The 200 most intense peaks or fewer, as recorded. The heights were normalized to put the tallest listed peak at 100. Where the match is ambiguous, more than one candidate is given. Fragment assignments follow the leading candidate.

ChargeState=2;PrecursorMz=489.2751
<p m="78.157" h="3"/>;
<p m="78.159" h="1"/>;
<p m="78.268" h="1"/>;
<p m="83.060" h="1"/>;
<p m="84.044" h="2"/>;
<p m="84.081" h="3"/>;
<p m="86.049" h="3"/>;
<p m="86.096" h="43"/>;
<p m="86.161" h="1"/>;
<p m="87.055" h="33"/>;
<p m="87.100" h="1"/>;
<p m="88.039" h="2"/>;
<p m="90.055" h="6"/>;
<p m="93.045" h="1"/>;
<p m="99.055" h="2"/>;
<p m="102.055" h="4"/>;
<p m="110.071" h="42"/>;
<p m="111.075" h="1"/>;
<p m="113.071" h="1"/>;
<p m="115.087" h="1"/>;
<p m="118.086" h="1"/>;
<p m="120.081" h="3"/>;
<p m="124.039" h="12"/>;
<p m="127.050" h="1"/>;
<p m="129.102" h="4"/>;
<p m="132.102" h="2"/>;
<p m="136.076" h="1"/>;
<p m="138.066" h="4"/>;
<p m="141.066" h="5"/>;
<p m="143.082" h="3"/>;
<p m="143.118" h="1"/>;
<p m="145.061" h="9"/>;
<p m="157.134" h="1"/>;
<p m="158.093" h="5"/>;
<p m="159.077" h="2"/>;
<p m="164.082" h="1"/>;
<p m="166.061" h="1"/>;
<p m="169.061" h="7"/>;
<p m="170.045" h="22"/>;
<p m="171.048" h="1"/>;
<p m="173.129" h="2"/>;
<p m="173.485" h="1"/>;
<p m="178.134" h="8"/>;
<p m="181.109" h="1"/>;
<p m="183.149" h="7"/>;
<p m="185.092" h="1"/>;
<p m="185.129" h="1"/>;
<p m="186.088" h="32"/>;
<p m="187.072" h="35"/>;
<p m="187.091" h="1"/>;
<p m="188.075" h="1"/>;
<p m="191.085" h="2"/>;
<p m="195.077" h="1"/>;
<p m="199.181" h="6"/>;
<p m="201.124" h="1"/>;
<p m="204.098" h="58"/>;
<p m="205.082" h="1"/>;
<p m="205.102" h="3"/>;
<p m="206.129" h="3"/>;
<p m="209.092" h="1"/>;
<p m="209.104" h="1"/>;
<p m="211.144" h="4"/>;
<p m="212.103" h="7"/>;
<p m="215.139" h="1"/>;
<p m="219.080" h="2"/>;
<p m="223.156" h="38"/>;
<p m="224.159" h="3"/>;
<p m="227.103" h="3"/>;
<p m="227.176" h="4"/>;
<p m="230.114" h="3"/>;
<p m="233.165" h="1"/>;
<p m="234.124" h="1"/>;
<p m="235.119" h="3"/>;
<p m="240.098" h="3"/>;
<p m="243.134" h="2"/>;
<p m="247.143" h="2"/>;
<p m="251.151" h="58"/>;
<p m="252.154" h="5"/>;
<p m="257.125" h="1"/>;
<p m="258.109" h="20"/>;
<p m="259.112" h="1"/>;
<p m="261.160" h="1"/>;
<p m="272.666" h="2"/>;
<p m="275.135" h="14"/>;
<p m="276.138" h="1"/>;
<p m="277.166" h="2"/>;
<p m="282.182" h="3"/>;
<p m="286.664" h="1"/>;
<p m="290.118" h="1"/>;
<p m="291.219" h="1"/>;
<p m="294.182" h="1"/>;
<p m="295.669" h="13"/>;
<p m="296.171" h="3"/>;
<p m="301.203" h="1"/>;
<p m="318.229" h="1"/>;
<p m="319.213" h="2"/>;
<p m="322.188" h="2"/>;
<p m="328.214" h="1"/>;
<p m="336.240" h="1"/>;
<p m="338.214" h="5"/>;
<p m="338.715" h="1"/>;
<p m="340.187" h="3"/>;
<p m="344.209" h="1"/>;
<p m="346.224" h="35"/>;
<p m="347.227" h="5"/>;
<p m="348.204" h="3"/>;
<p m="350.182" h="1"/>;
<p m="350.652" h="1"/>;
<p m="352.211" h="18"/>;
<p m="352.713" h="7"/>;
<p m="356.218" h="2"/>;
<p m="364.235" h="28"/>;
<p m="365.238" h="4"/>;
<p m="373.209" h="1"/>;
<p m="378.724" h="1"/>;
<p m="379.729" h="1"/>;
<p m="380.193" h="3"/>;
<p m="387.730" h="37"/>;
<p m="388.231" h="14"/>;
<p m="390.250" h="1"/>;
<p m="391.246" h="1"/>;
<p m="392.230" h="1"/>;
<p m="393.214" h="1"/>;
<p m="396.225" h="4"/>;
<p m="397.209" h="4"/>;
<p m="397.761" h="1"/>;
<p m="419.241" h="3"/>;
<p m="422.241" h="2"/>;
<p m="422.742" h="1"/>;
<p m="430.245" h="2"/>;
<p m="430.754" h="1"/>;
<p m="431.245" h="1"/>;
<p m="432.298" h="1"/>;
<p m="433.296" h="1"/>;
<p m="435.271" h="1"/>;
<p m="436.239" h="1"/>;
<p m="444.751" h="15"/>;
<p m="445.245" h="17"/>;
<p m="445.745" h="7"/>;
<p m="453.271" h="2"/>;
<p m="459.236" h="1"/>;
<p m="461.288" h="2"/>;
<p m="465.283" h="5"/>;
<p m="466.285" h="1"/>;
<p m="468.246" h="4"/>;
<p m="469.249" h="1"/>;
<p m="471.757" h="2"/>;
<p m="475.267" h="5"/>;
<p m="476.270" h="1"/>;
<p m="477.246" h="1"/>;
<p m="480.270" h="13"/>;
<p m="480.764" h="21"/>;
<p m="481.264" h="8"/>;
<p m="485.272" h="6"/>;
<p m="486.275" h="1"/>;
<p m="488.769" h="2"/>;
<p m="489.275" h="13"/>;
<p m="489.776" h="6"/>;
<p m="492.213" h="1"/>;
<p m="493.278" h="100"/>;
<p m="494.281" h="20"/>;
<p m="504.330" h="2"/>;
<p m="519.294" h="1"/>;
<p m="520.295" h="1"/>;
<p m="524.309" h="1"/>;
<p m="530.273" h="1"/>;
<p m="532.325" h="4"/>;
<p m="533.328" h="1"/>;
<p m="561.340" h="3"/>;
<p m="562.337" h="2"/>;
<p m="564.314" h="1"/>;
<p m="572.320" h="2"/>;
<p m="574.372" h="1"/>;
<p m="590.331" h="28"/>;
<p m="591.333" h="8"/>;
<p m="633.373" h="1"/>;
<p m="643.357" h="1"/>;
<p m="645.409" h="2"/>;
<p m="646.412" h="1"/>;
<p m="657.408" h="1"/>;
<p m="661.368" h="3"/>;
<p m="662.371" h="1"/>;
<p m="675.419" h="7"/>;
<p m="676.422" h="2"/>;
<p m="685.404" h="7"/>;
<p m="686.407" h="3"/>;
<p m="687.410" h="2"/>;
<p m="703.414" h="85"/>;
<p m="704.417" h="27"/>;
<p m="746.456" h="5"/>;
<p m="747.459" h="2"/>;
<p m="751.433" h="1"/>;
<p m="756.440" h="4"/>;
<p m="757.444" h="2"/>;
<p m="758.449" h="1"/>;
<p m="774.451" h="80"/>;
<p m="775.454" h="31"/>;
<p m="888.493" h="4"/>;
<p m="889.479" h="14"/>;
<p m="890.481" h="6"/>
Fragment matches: 84.044 -> immonium E-H2O, 86.096 -> immonium L/I, 87.055 -> immonium N, 87.100 -> immonium L/I 13C, 90.055 -> y1, 102.055 -> immonium E, 110.071 -> immonium H, 111.075 -> immonium H 13C, 157.134 -> int(LA-CO), 183.149 -> int(PL-CO), 185.129 -> int(LA), 186.088 -> y2-H2O, 187.072 -> y2-NH3, 187.091 -> y2-H2O 13C, 188.075 -> y2-NH3 13C, 199.181 -> int(LI-CO), 204.098 -> y2, 205.102 -> y2 13C, 209.092 -> int(EP-H2O), 211.144 -> int(PL), 215.139 -> int(IE-CO), 223.156 -> a2, 224.159 -> a2 13C, 227.103 -> int(EP), 227.176 -> int(LI), 243.134 -> int(IE), 247.143 -> b4++, 251.151 -> b2, 252.154 -> b2 13C, 257.125 -> y3-H2O, 258.109 -> y3-NH3, 259.112 -> y3-NH3 13C, 275.135 -> y3, 276.138 -> y3 13C, 282.182 -> int(PLA), 286.664 -> b5-H2O++, 295.669 -> b5++, 296.171 -> b5++ 13C, 336.240 -> a3, 340.187 -> int(IEP), 346.224 -> b3-H2O, 347.227 -> b3-H2O 13C, 352.211 -> b6++, 352.713 -> b6++ 13C, 356.218 -> int(LIE), 364.235 -> b3, 365.238 -> b3 13C, 378.724 -> b7-H2O++, 387.730 -> b7++, 388.231 -> b7++ 13C, 396.225 -> int(PLAN), 436.239 -> b8-NH3++, 444.751 -> b8++, 453.271 -> int(LIEP), 465.283 -> a4, 466.285 -> a4 13C, 468.246 -> y5-NH3, 469.249 -> y5-NH3 13C, 475.267 -> b4-H2O, 476.270 -> b4-H2O 13C, 480.270 -> p-H2O++, 480.764 -> p-NH3++, 481.264 -> p-NH3++ 13C, 485.272 -> y5, 486.275 -> y5 13C, 489.275 -> p++, 489.776 -> p++ 13C, 493.278 -> b4, 494.281 -> b4 13C, 562.337 -> a5, 572.320 -> b5-H2O, 590.331 -> b5, 591.333 -> b5 13C, 675.419 -> a6, 676.422 -> a6 13C, 685.404 -> b6-H2O, 686.407 -> b6-H2O 13C, 687.410 -> b6-H2O 13C2, 703.414 -> b6, 704.417 -> b6 13C, 746.456 -> a7, 747.459 -> a7 13C, 756.440 -> b7-H2O, 757.444 -> b7-H2O 13C, 758.449 -> b7-H2O 13C2, 774.451 -> b7, 775.454 -> b7 13C, 888.493 -> b8
Possible peptides:
1. HLIEPLANA (prob. 99%)
Modified residues: none
Chemical formula: C44H72N12O13
Monoisotopic mass: 976.5342 Da
Precursor mass error: +1.5 ppm
Cleavages seen: 7 of 8
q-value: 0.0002
Measured neutral mass: 976.536 Da
Order not fixed by the main ion series: H1-L2

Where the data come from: This sample is of Homo sapiens origin. Sample details: run type: fraction series; strain: SK-N-MC expressing HLA-A*02:01; material: cells; health: Ewing sarcoma; treatment: interferon gamma; dose: 100 IU/mL; time: 24 h; extract: HLA class I peptides (bb7.2 immunoprecipitation); fraction: 9. Sample preparation did not include digestion with a protease. Instrument: Orbitrap Fusion (fragmentation by HCD).